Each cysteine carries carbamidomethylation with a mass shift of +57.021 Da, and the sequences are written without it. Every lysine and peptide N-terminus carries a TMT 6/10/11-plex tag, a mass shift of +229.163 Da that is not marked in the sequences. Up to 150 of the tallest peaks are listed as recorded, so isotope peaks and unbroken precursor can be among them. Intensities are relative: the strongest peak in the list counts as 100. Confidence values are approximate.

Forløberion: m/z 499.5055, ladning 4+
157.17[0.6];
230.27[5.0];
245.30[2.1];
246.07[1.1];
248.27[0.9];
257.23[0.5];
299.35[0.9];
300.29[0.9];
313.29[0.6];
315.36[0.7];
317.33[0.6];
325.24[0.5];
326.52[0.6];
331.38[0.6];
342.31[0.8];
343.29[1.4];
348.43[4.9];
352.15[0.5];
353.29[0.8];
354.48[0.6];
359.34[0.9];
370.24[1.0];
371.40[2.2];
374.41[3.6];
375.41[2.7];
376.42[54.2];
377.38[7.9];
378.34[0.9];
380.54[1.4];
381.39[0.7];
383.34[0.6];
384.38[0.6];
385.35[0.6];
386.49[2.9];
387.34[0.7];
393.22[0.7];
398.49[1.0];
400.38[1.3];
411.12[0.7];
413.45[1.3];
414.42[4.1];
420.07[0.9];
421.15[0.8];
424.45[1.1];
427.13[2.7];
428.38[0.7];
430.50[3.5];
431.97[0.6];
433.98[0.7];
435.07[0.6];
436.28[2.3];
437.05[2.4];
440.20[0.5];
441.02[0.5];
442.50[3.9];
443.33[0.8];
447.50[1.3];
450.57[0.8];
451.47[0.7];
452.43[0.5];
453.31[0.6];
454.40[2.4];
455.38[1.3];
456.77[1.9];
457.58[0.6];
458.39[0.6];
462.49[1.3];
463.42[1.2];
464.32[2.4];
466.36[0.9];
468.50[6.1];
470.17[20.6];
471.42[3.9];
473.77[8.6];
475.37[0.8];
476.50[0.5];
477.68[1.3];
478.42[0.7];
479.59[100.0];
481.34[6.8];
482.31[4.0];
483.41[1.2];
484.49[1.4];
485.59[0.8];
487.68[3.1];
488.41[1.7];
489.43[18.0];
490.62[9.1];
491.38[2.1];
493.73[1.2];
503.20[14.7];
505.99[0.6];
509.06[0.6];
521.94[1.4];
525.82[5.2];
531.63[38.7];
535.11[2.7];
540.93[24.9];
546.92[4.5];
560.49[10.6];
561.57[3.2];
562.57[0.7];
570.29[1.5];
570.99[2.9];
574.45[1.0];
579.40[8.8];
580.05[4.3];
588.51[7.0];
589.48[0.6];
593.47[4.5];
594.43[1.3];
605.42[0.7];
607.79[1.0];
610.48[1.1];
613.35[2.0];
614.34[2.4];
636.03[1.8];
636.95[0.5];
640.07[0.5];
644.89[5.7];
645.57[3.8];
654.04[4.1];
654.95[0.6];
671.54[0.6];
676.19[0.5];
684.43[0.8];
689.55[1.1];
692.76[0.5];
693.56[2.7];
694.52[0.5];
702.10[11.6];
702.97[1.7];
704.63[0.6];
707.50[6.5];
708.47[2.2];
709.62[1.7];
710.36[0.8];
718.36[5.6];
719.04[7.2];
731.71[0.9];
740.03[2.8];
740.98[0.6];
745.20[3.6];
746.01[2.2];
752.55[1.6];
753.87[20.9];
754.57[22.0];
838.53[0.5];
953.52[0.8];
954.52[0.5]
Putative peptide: SYLNMDAIMEAIK, carrying a calcium ion in place of two protons (+37.947 Da) at an undetermined site, probability 0.90
Protein's organism: Mus musculus
Fragment annotation:
376.42,y1
377.38,y1 M+1
489.43,y2
503.20,y7++
531.63,b7++
560.49,y3
561.57,y3 M+1
579.40,y8++ or b8-H2O++
593.47,b3
594.43,b3 M+1
702.10,y10++
707.50,b4
708.47,b4 M+1
753.87,b11++

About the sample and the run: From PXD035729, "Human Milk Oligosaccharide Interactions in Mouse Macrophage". The sample material stems from Mus musculus. The sample: strain: RAW 264.7; material: macrophage cells; extract: streptavidin enrichment of probe-crosslinked proteins. Peptides were generated by digestion with trypsin. Fragmentation mode: CID. Fragment tolerance: 0.5 m/z.